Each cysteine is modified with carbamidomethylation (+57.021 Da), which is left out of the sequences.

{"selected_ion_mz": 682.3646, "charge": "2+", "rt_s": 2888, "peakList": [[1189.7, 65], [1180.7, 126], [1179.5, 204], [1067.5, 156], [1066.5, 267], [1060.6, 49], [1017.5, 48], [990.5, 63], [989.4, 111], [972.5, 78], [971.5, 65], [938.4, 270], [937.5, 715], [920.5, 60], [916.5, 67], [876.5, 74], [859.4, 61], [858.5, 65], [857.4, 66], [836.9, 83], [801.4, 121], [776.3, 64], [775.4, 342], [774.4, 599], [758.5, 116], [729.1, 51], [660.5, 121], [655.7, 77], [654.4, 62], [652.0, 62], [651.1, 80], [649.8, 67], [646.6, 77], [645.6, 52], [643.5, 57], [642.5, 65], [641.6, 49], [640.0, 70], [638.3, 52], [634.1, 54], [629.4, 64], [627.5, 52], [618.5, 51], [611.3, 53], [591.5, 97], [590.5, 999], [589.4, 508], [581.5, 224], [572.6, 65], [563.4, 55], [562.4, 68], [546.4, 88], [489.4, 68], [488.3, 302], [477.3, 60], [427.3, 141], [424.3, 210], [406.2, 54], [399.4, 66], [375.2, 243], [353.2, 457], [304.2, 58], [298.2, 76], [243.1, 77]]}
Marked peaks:
m/z 304.2: y2 +ER
m/z 375.2: y3 +A
m/z 488.3: y4 +L
m/z 589.4: y5 +T
m/z 660.5: y6 +A
m/z 774.4: y7 +N
m/z 937.5: y8 +Y
m/z 1066.5: y9 +E
m/z 1179.5: y10 +L
m/z 298.2: b3 +AIL
m/z 427.3: b4 +E
m/z 876.5: b8
m/z 989.4: b9 +L
m/z 1060.6: b10 +A
m/z 1189.7: b11 +E
m/z 920.5: y8-NH3
m/z 581.5: y10-H2O 2+
m/z 758.5: b7-NH3
m/z 971.5: b9-H2O
m/z 972.5: b9-NH3
m/z 399.4: a4
m/z 562.4: a5
m/z 590.5: y10 2+ or b5
m/z 489.4: y4 isotope
m/z 938.4: y8 isotope
m/z 990.5: b9 isotope
m/z 1067.5: y9 isotope
m/z 1180.7: y10 isotope
Peptide call: AILEYNATLAER [almost certain, 99%]
Mods: none
Calculated mass: 1362.7143 Da
Explained intensity: 65%
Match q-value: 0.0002
Protein: Trichohyalin-plectin-homology domain-containing protein (TCDM_09813, V5B8Z3)
Protein positions: 250-261
Measured neutral mass: 1362.715 Da
Residues the ladder does not order: A1-I2

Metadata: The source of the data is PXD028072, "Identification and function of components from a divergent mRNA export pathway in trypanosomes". The sample was prepared from Trypanosoma cruzi Dm28c. Experimental condition: strain: Dm28c; genotype: wild type. Proteins were proteolysed with trypsin. The data come from LTQ Orbitrap XL ETD. The fragment scans are low resolution (about ±0.5 m/z).